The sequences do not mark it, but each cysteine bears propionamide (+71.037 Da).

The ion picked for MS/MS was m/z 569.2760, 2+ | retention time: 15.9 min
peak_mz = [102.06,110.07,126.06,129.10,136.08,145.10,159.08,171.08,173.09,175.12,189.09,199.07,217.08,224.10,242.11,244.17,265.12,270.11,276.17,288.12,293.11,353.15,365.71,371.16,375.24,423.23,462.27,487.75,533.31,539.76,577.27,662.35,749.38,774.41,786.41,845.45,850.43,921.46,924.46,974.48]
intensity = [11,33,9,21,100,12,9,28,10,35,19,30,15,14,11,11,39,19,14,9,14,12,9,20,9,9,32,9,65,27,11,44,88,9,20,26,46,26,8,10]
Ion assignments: y7 = 749.38; y5 = 533.31; y8 = 850.43; y6 = 662.35; y1 = 175.12; y4 = 462.27; b2-H2O = 199.07; y9 = 921.46; b4-H2O = 371.16; a2 = 189.09; b3-H2O = 270.11; b2 = 217.08; y2 = 276.17; internal AT-CO = 145.10; a1 = 102.06; internal AT = 173.09; b3 = 288.12; internal SA = 159.08; y3 = 375.24
Best candidate: ESATSEASVTR - 99%
Mods: none
Share of listed intensity explained: 54%
Backbone bonds with an ion: 9 of 10
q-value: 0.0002
Neutral mass: 1136.537 Da
Order not fixed by the main ion series: E1-S2

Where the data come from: Enzyme used for proteolysis: trypsin. Recorded on Q Exactive.